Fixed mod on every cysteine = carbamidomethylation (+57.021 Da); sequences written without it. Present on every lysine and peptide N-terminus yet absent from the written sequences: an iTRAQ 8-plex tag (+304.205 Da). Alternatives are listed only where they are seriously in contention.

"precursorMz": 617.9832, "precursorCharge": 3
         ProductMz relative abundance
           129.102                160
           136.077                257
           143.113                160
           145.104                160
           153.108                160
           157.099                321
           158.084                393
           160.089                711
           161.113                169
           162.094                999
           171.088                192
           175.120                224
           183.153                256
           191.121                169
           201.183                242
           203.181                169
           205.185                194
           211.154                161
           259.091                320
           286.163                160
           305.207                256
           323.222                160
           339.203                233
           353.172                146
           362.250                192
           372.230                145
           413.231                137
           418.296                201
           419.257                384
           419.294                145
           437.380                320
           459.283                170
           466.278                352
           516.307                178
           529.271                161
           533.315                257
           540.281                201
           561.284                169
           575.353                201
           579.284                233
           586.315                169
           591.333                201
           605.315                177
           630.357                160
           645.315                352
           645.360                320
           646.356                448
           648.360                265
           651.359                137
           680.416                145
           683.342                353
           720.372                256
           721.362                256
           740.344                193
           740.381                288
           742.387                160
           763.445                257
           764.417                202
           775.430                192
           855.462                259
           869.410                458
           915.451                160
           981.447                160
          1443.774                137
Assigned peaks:
y1	175.120
b2	419.257
b3	516.307
y5	529.271
b4	645.360
y7	683.342
y8	740.381
y9	869.410
Sequence: GGPEPLQEGPGPEGAR
Certainty: 99%
PTMs: only the fixed ones; Backbone bonds with an ion: 8 of 15; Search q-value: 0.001; Protein: Coronin (LOC101093982, A0ABI7WHQ9); Residues: 666-681

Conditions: The biological material was derived from Felis catus. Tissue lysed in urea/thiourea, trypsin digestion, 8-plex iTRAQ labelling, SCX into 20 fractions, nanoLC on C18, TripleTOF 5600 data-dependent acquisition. Protein digestion was performed with trypsin. Instrument = TripleTOF 5600.